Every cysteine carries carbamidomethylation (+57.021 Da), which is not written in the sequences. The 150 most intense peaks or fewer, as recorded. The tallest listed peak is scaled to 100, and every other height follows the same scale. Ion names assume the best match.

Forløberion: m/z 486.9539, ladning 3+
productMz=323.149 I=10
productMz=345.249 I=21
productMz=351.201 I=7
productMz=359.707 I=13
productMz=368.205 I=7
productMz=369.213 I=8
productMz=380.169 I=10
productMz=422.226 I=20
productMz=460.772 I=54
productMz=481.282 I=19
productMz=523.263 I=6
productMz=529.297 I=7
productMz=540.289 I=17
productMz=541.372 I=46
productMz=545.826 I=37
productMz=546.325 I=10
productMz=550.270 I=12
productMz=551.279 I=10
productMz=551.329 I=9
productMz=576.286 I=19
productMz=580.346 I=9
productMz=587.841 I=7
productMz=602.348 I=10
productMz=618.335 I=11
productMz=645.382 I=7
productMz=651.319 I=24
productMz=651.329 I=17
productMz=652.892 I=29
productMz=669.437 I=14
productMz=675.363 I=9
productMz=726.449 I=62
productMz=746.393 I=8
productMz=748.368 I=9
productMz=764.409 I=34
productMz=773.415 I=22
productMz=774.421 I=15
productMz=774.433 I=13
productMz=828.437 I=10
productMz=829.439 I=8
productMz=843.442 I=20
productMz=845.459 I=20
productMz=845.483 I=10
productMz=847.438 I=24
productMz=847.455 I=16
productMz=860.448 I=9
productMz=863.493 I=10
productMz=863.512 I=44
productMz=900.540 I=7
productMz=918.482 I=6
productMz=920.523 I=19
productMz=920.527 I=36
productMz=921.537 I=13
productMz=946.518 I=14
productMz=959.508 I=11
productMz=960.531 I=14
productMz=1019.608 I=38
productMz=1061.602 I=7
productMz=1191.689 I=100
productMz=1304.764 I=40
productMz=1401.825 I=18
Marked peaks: 345.249 y_3; 541.372 y_5; 669.437 y_6; 726.449 y_7; 863.512 y_8; 920.527 y_9; 460.772 y_9++; 1019.608 y_10; 545.826 y_11++; 1191.689 y_12; 1304.764 y_13; 652.892 y_13++; 1401.825 y_14; 369.213 b_4; 918.482 b_10; 587.841 y_12-NH3++; 351.201 b_4-H2O; 481.282 parent-NH3+++; 323.149 int(HGQ); 380.169 int(GHGQ); 546.325 y_11++ M+1; 921.537 y_9 M+1
Possible identities: {"GPLTAVGHGQPVVVK": "99%"}
Modifications: none | Chemical formula: C66H111N19O18 | Precursor mass error: +3.0 ppm | Explained intensity: 55% | Bond coverage: 11 of 14 | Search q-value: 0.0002 | Observed mass: 1457.840 Da | Residues whose order the peaks leave open: P11-V12, V13-K15

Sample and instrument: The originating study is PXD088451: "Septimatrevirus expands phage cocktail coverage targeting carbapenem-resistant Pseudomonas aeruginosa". The digesting enzyme was trypsin. The spectra were recorded on timsTOF HT.